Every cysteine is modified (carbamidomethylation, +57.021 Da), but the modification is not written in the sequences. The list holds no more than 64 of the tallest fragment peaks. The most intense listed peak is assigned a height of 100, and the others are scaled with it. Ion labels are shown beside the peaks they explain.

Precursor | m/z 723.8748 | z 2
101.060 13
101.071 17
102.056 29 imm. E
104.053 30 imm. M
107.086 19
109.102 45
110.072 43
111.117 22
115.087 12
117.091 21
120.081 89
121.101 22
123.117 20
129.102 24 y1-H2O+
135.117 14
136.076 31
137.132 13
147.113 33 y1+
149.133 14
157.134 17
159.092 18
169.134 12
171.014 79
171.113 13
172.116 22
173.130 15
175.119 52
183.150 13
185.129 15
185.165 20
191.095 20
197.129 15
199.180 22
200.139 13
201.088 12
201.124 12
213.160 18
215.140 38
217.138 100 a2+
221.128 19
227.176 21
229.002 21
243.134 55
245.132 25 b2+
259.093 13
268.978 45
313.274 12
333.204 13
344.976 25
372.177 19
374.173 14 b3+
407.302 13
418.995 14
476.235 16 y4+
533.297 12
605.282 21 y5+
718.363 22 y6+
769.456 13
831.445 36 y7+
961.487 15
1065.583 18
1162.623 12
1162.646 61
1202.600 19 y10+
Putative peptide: MIEEILLEAEEK
Est. probability: 99%
PTMs: none
Molecular formula: C63H107N13O23S
Calculated monoisotopic mass: 1445.7323 Da
Precursor mass error: +1.9 ppm
Matched intensity: 23%
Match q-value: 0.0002
Organism: Streptomyces rimosus
Precursor neutral mass: 1445.735 Da

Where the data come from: Species of origin: Streptomyces rimosus subsp. rimosus. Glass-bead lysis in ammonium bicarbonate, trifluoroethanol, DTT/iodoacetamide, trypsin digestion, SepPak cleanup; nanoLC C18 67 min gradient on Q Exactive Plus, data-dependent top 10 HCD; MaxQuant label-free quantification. The sample: material: cells. Digested with trypsin. These are deconvoluted peaks, so an ion of higher charge, the precursor included, can appear at its 1+ m/z.